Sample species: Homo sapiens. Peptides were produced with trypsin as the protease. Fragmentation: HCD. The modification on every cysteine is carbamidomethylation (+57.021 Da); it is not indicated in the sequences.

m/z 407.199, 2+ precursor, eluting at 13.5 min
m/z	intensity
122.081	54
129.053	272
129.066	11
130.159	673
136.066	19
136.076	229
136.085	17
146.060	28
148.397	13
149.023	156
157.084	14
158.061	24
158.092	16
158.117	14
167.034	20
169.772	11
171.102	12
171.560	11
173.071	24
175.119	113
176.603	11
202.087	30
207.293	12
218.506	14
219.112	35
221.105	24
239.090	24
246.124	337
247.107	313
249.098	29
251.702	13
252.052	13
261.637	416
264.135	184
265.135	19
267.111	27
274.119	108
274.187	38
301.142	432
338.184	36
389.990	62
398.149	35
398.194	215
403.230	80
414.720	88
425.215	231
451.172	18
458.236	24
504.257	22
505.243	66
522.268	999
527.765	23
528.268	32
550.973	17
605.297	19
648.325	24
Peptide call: QYPSYR
Posterior probability: 0.95
Mods: none | Chemical formula: C37H52N10O11 | Theoretical neutral mass: 812.3817 Da | Explained intensity: 45% | Protein: RNA polymerase II elongation factor ELL3 (ELL3, Q9HB65) | Position in protein: 362-367 | Species: Homo sapiens | Measured neutral mass: 812.383 Da | Stretches of unproven order: Q1-Y2
Peak annotations:
175.12: y1
338.18: y2
425.22: y3
522.27: y4
261.64: y4++
158.09: y1-NH3
504.26: y4-H2O
505.24: y4-NH3
274.12: b2-H2O
264.14: a2
398.19: p-H2O++
136.08: Y immonium